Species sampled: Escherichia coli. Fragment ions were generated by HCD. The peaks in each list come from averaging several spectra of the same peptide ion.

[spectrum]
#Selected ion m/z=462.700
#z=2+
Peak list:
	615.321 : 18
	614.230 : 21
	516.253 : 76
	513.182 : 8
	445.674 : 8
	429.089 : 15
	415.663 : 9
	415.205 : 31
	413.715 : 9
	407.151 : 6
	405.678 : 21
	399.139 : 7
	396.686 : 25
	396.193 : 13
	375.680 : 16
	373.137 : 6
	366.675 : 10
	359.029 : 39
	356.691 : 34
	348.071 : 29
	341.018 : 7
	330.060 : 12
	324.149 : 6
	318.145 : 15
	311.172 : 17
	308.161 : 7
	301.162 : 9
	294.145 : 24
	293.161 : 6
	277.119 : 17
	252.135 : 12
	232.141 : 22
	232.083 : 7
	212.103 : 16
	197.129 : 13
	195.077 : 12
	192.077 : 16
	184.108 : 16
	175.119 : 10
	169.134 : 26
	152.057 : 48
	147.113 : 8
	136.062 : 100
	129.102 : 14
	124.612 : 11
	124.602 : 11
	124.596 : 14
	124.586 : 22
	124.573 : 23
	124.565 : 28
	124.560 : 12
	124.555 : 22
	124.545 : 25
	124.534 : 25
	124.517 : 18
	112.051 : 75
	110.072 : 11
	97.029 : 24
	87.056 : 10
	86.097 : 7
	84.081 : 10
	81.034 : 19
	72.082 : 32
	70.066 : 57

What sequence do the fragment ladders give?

Given a precursor m/z of 462.700 and a charge of 2+, the neutral mass equals 923.385 Da.

Here is the y series, read from the C-terminus and starting from water plus a proton (19.018):
y1 175.119: +156.101 = R
y2 232.141: +57.022 = G
y3 399.139: +166.998 = S(+79.97)
y4 513.182: +114.043 = N
y5 614.230: +101.048 = T
From the end of the y ladder to the whole peptide (MH+): 310.16 = a stretch of undetermined residues

b ladder from the N-terminus, baseline proton = 1.007:
b2 212.103: +211.096 = a gap that may be N + P (this step gives no order)
b3 311.172: +99.069 = V

From these steps alone: <gap 211.096>VTNS[+79.9663]GR.

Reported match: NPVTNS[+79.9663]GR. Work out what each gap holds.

211.096 = NP (calculated 211.096)
Whole peptide: calculated 923.386 Da, measured 923.385.

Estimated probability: 99%
Fragment annotation: 70.066 imm(P); 72.082 imm(V); 87.056 a1; 175.119 y1; 184.108 a2; 195.077 b2-NH3; 212.103 b2; 232.141 y2; 293.161 b3-H2O; 294.145 b3-NH3; 301.162 y3-H3PO4; 308.161 y6-H3PO4++; 311.172 b3; 356.691 y7-H3PO4++; 399.139 y3; 405.678 y7++; 413.715 precursor-H3PO4++; 415.205 y4-H3PO4; 513.182 y4; 516.253 y5-H3PO4; 614.230 y5; 615.321 y6-H3PO4